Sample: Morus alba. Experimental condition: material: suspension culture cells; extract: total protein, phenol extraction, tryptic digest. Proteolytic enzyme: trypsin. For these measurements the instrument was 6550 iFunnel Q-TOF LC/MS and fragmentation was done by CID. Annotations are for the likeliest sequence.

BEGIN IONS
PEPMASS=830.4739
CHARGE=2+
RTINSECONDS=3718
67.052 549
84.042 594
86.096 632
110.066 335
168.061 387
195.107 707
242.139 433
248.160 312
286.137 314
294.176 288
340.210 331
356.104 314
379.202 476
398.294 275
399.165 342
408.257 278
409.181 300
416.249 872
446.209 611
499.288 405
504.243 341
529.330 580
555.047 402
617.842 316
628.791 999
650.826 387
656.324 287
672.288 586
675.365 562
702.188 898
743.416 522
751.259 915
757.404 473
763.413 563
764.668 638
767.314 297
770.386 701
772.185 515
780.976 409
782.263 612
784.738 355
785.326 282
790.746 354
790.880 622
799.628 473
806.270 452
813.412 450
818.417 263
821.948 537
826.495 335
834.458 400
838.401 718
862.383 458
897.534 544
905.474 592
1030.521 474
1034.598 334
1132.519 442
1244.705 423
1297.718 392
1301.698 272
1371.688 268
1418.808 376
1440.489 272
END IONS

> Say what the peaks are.
416.25 y4, 86.10 imm. L/I, 529.33 y5, 763.41 b8, 897.53 y9, 821.95 parent-NH3 2+, 1244.71 b13, 834.46 b9, 1418.81 y14, 826.50 y8, 1034.60 y10, 617.84 y12 2+, 248.16 y2, 409.18 AEHA internal, 408.26 b5-H2O

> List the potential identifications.
AGLALAEHAPSILPATK (0.99)

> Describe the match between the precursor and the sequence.
Theoretical m/z = 830.4751, thus error = -1.4 ppm.